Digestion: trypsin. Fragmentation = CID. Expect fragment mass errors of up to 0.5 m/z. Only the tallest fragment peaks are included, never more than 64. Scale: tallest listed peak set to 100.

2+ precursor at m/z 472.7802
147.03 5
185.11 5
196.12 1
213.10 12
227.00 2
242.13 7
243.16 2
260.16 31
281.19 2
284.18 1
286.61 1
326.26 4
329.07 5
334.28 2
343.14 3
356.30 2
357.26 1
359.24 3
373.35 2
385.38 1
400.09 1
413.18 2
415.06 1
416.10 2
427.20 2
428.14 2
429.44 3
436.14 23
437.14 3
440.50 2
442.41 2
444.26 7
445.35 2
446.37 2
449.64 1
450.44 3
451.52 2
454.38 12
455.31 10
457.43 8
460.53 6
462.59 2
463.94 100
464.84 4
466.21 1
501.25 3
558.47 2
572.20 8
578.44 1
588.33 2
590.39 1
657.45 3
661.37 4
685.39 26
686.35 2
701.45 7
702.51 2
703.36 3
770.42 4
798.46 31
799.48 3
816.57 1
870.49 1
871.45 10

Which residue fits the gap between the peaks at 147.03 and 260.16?
The step is 113.13; leucine or isoleucine (L/I) has residue mass 113.08 and matches it.

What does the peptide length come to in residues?
A total of 8 residues.

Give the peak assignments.
147.03 y1; 260.16 y2; 356.30 y3-NH3; 429.44 y7++; 444.26 b4; 445.35 b4 M+1; 463.94 prec-H2O++; 501.25 y4; 572.20 b5; 657.45 a6; 685.39 b6; 686.35 b6 M+1; 701.45 y6; 702.51 y6 M+1; 770.42 a7; 798.46 b7; 799.48 b7 M+1

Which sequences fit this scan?
1. SRAEQLIK	very strong

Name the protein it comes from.
GTP cyclohydrolase 1 type 2 homolog (SAV1559, P67272), residues 208 to 215.

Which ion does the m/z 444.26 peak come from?
The identity of the m/z 444.26 peak is b4: the first 4 residues (SRAE), charge 1+.

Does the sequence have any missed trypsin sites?
1 missed, following R2.